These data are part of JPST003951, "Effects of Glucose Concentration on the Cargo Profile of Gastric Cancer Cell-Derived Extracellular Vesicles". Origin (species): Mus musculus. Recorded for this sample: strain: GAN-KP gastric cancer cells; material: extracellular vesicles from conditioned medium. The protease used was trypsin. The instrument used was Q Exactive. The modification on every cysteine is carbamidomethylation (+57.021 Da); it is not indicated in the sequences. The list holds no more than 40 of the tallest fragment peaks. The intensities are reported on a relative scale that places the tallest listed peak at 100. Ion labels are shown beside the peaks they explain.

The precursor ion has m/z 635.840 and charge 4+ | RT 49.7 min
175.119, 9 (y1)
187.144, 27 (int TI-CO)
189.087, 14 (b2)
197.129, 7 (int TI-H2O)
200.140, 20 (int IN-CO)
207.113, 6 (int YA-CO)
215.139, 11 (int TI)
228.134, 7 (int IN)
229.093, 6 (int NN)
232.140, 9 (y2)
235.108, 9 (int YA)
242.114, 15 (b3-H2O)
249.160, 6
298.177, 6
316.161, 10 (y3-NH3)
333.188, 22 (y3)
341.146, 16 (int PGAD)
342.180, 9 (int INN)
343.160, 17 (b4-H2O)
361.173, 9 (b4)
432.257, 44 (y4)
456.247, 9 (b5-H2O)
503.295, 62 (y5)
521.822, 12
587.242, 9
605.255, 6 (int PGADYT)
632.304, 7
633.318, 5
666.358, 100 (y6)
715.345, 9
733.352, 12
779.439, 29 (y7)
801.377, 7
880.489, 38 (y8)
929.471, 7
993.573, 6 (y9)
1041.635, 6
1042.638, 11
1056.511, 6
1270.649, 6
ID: STATINNIKPGADYTITLYAVTGR
Match probability: 90%
Mods: none
Theoretical neutral mass: 2539.3282 Da
Bond coverage: 11 of 23
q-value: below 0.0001
From protein: Fibronectin (Fn1, P11276)
Protein positions: 1591-1614
Protein's organism: Mus musculus
Measured neutral mass: 2539.331 Da